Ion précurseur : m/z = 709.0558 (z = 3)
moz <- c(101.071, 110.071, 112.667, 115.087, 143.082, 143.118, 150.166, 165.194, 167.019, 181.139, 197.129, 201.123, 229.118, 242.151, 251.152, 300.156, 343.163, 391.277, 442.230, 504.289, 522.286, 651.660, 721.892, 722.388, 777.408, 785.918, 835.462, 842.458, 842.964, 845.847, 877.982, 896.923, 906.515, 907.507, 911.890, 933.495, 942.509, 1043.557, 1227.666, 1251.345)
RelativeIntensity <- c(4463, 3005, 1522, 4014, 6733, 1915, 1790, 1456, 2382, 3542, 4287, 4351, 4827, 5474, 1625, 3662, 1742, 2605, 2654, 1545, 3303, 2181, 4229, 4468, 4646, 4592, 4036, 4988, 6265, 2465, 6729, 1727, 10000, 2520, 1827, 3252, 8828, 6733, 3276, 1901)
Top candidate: AAVEALQSQALHATSQQPLR[Label:13C(6)] - 99%
Modifications: a heavy SILAC label on R20
Monoisotopic mass: 2124.1383 Da
Share of listed intensity explained: 81%
Cleavages seen: 12 of 19
Source protein: Septin-8 (SEPTIN8, Q92599)
Protein's organism: Homo sapiens
Precursor neutral mass: 2124.146 Da
Order not fixed by the main ion series: S8-Q9, A10-L11, T14-Q17, P18-L19
Interpreted peaks: imm Q (101.07); imm H (110.07); a2 (115.09); b2 (143.08); y1 (181.14); int(VE-CO) (201.12); int(VE) (229.12); b3 (242.15); int(LH) (251.15); int(AVE) (300.16); y3 (391.28); b5 (442.23); y9 2+ (522.29); y13 2+ (721.89); y13 2+ isotope (722.39); y14-NH3 2+ (777.41); y14 2+ (785.92); y7 (835.46); y15 2+ (842.46); y15 2+ isotope (842.96); y16 2+ (877.98); y8 (906.52); y17-H2O 2+ (933.50); y17 2+ (942.51); y9 (1043.56); y11 (1227.67)

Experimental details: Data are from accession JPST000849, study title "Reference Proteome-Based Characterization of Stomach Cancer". The sample was prepared from Homo sapiens. Quantitative proteomic characterization of stomach (gastric) cancer cell lines using a SILAC-labelled reference proteome as an internal standard. Several gastric cancer cell lines (SNU-1, SNU-5, SNU-16, MKN-45, MKN-74) were analysed with replicates and peptide fractionation. Recorded for this sample: strain: SNU-1; material: cells; health: stomach cancer; fraction: fraction 7. The protease used was trypsin. The peptide ions were fragmented by HCD; the mass spectrometer was Q Exactive.